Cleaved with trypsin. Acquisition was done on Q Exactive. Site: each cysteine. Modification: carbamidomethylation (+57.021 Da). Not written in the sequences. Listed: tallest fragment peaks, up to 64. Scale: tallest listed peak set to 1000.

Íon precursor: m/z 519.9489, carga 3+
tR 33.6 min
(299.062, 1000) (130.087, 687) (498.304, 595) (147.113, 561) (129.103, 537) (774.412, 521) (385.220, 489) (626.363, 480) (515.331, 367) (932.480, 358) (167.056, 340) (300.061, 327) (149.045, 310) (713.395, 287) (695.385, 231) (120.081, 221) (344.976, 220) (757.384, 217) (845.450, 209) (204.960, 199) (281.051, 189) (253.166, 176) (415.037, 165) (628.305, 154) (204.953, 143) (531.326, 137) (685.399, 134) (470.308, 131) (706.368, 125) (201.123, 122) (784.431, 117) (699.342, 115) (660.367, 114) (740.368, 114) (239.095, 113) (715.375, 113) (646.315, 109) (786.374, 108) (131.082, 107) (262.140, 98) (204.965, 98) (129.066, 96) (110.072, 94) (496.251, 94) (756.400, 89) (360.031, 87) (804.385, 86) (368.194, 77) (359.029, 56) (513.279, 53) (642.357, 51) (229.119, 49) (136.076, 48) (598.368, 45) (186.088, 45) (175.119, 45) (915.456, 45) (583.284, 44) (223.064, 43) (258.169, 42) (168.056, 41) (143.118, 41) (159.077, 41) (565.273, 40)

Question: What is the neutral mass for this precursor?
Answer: With 1.00728 as the proton mass, (m/z − 1.00728) × 3 = 1556.825 Da.

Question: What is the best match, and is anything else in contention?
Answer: IRDLQSANERLDK - secure

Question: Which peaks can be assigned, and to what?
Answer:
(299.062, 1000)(?) (130.087, 687)(y1-NH3) (498.304, 595)(b4) (147.113, 561)(y1) (129.103, 537)(y1-H2O) (774.412, 521)(y6) (385.220, 489)(b3) (626.363, 480)(b5) (515.331, 367)(?) (932.480, 358)(y8) (167.056, 340)(?) (300.061, 327)(?) (149.045, 310)(?) (713.395, 287)(b6) (695.385, 231)(b6-H2O) (120.081, 221)(?) (344.976, 220)(?) (757.384, 217)(y6-NH3) (845.450, 209)(y7) (204.960, 199)(?) (281.051, 189)(?) (253.166, 176)(b2-NH3) (415.037, 165)(?) (628.305, 154)(?) (204.953, 143)(?) (531.326, 137)(y4) (685.399, 134)(a6) (470.308, 131)(a4) (706.368, 125)(b12++) (201.123, 122)(int DL-CO) (784.431, 117)(b7) (699.342, 115)(?) (660.367, 114)(y5) (740.368, 114)(?) (239.095, 113)(?) (715.375, 113)(?) (646.315, 109)(?) (786.374, 108)(?) (131.082, 107)(int SA-CO) (262.140, 98)(y2) (204.965, 98)(?) (129.066, 96)(?) (110.072, 94)(?) (496.251, 94)(?) (756.400, 89)(y6-H2O) (360.031, 87)(?) (804.385, 86)(?) (368.194, 77)(b3-NH3) (359.029, 56)(?) (513.279, 53)(int RDLQ) (642.357, 51)(y5-H2O) (229.119, 49)(int DL) (136.076, 48)(?) (598.368, 45)(a5) (186.088, 45)(int AN) (175.119, 45)(?) (915.456, 45)(y8-NH3) (583.284, 44)(?) (223.064, 43)(?) (258.169, 42)(?) (168.056, 41)(?) (143.118, 41)(?) (159.077, 41)(int SA) (565.273, 40)(?)

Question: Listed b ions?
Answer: b3, b4, b5, b6, b7 and b12.